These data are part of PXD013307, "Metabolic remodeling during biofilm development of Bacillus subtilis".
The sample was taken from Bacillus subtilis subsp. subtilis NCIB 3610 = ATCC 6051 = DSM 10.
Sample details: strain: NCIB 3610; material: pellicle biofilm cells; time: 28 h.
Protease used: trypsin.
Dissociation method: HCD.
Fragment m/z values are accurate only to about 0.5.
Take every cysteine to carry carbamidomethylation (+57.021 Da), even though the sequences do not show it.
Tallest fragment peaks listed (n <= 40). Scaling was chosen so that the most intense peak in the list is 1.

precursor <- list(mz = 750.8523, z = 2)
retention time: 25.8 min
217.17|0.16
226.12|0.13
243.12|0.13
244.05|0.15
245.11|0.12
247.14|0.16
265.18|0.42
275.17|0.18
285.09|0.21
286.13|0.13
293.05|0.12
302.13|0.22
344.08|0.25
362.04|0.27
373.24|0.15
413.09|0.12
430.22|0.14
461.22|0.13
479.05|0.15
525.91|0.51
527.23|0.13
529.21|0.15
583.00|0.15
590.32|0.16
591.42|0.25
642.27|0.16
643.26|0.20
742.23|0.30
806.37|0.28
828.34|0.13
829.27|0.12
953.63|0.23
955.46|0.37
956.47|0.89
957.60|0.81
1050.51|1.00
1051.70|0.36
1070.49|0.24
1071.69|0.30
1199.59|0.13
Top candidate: EYSAPFSEEASKR
Match confidence: 99%
Cleavages seen: 6 of 12
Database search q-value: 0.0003
Source protein: Glutamate synthase [NADPH] small chain (gltB, O34399)
Protein positions: 29-41
Taxon: Bacillus subtilis
Stretches of unproven order: E1-Y2, S3-A4, S7-E8, A10-R13
Labelled peaks: 461.22 y4, 590.32 y5, 806.37 y7, 953.63 y8, 1050.51 y9, 525.91 y9^2+, 293.05 b2, 285.09 y2-H2O, 373.24 y3-NH3, 275.17 b2-H2O, 362.04 b3-H2O, 265.18 a2, 742.23 p-H2O^2+, 1051.70 y9 isotope